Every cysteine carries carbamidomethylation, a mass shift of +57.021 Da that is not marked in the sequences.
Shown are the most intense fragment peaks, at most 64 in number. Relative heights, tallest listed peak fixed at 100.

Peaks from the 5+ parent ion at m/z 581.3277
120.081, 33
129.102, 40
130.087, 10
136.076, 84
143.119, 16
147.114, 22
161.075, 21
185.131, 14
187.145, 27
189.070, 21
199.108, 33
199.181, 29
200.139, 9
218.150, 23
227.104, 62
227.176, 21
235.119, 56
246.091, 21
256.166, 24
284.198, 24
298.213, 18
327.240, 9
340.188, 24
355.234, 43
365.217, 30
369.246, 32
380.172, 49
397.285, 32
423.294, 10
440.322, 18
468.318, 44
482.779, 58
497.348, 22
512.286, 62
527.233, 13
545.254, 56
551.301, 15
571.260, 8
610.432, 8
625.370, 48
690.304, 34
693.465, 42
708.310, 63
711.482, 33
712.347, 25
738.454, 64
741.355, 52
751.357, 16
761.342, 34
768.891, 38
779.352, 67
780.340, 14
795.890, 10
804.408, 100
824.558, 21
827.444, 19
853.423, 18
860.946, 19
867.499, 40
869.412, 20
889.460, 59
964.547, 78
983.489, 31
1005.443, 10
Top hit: AKLIALTLLGMGLALFRNHQSSYQTR
Estimated probability: 0.99
Modifications: none; Formula: C130H216N38O35S; Calculated monoisotopic mass: 2901.6011 Da; Error: +0.3 ppm; Matched intensity: 36%; Bonds covered: 13 of 25; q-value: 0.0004; Species: Homo sapiens; Precursor neutral mass: 2901.602 Da
Explained peaks: y13²⁺ at 804.408 | Y immonium at 136.076 | y15²⁺ at 889.460 | y6 at 741.355 | internal NHQ at 380.172 | internal GLAL at 355.234 | b7-H2O at 693.465 | y12²⁺ at 768.891 | F immonium at 120.081 | b7 at 711.482 | y17²⁺ at 983.489 | y11²⁺ at 712.347 | internal LLG at 284.198 | b5 at 497.348 | b8 at 824.558 | internal GMG at 246.091 | y7 at 869.412 | y14²⁺ at 860.946 | internal LIA at 298.213 | y13-NH3²⁺ at 795.890 | b2 at 200.139 | b6 at 610.432
Probably co-isolated: HPYFYAPELLFFAK (3+, m/z 581.64): y1 at 147.114 | y2 at 218.150 | b2 at 235.119 | y3 at 365.217 | y4 at 512.286 | b4 at 545.254 | y5 at 625.370 | y6 at 738.454 | b6 at 779.352 | y7 at 867.499 | y8 at 964.547 | b8 at 1005.443

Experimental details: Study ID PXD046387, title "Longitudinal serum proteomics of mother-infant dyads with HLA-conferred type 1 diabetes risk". Source species: Homo sapiens. Peptides were produced with trypsin as the protease. Spectra from Q Exactive HF, fragmentation method HCD.